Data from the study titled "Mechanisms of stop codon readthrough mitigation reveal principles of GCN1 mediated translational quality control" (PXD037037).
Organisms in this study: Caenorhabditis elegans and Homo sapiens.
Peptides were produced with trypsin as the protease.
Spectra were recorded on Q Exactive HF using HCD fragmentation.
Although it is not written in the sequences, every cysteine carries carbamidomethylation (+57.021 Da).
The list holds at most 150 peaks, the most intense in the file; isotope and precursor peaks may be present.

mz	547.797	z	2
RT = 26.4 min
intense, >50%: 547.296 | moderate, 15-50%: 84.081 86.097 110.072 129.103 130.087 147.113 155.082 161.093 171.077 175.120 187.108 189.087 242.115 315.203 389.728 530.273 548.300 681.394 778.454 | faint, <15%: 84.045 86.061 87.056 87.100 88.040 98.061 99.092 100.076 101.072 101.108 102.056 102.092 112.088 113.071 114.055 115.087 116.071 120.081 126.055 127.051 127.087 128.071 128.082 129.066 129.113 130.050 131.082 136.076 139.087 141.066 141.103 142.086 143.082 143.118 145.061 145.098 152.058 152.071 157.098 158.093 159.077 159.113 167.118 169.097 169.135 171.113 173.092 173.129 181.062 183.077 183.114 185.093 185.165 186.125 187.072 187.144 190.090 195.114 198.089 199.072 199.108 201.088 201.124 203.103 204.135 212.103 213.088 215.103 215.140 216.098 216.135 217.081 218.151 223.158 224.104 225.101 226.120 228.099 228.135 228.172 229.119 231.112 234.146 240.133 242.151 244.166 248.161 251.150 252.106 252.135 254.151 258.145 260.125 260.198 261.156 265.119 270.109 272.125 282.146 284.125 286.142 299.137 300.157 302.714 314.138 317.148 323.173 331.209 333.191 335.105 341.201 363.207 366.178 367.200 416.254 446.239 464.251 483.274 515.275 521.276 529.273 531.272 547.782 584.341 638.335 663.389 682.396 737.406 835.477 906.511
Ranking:
  TSAGPPPATPAK: confident
Molecular formula: C48H79N13O16
Monoisotopic mass: 1093.5768 Da
Backbone bonds with an ion: 9 of 11
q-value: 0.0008
Protein: Letm1 RBD domain-containing protein (CELE_F30F8.9, Q8I4K3)
Residues: 28-39
Organism: Caenorhabditis elegans
Precursor neutral mass: 1093.579 Da
Order not shown by the fragments: T1-S2, P7-A8
Ion assignments:
84.081,immonium K-NH3
101.108,immonium K
129.103,y1-H2O
130.087,y1-NH3
147.113,y1
161.093,a2
171.077,b2-H2O
189.087,b2
190.090,b2 13C
198.089,int. SAG-H2O
201.124,y2-NH3
216.098,int. SAG
218.151,y2
226.120,int. AGP
242.115,b3-H2O
252.135,int. GPP
260.125,b3
299.137,b4-H2O
315.203,y3
317.148,b4
323.173,int. AGPP
341.201,y7 2+
367.200,int. PPAT
389.728,y8 2+
416.254,y4
464.251,int. PPPAT
584.341,y6
663.389,y7-H2O
681.394,y7
682.396,y7 13C
778.454,y8
835.477,y9
906.511,y10